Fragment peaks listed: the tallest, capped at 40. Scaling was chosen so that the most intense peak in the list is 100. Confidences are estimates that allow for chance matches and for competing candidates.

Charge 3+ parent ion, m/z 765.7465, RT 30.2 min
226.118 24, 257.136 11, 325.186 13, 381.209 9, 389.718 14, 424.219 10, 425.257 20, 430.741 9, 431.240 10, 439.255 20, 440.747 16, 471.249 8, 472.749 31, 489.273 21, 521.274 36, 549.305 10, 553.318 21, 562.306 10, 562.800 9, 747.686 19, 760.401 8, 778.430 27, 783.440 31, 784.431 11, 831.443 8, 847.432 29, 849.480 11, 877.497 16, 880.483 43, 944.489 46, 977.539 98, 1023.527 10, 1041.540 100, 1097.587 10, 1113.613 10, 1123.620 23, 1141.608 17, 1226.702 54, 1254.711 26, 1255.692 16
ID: (+43.01)-GRPKAPQVYTIPPPKEQM(+15.99)AK
Confidence in the match: 0.35
Fragment matches: 847.432 is y7 | 424.219 is y7 2+ | 944.489 is y8 | 472.749 is y8 2+ | 1041.540 is y9 | 521.274 is y9 2+ | 257.136 is b2 | 553.318 is b5 | 778.430 is b7 | 389.718 is b7 2+ | 877.497 is b8 | 439.255 is b8 2+ | 1141.608 is b10 | 1254.711 is b11 | 783.440 is y7-CH4SO | 880.483 is y8-CH4SO | 440.747 is y8-CH4SO 2+ | 977.539 is y9-CH4SO | 489.273 is y9-CH4SO 2+ | 381.209 is b7-NH3 2+ | 430.741 is b8-NH3 2+ | 1023.527 is b9-NH3 | 562.306 is b10-H2O 2+ | 562.800 is b10-NH3 2+ | 1113.613 is a10 | 1226.702 is a11 | 226.118 is int. PQ | 325.186 is int. PQV | 549.305 is int. PPPKE | 431.240 is b8-NH3 2+ iso1

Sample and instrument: The sample was prepared from Homo sapiens. Proteolytic enzyme: trypsin. Acquired on Q Exactive with HCD.